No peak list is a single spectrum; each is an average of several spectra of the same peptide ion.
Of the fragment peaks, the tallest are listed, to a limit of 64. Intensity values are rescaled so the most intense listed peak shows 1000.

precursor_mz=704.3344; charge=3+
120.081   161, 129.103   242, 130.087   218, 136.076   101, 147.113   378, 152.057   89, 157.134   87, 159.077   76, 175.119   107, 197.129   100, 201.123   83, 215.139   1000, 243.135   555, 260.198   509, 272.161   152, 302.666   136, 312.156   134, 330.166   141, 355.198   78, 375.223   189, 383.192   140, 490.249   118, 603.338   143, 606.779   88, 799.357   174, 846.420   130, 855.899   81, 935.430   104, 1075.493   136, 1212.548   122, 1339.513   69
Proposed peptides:
1. LESAIANAEHNDGADIDDLK [secure]
Modifications: none
Elemental formula: C87H139N25O36
Backbone bonds with an ion: 12 of 19
Species: Escherichia coli
Peak assignments: a2 = 215.139 | b2 = 243.135 | y2 = 260.198 | y1 = 147.113 | y1-H2O = 129.103 | y1-NH3 = 130.087 | y3 = 375.223 | y15(2+) = 799.357 | internal SAI = 272.161 | y5 = 603.338 | b3 = 330.166 | b4-H2O = 383.192 | y10 = 1075.493 | b3-H2O = 312.156 | y8 = 846.420 | y11 = 1212.548 | y4 = 490.249 | y11(2+) = 606.779 | y16(2+) = 855.899 | internal SA = 159.077

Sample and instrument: Sample origin: Escherichia coli. Fragmentation was done with HCD.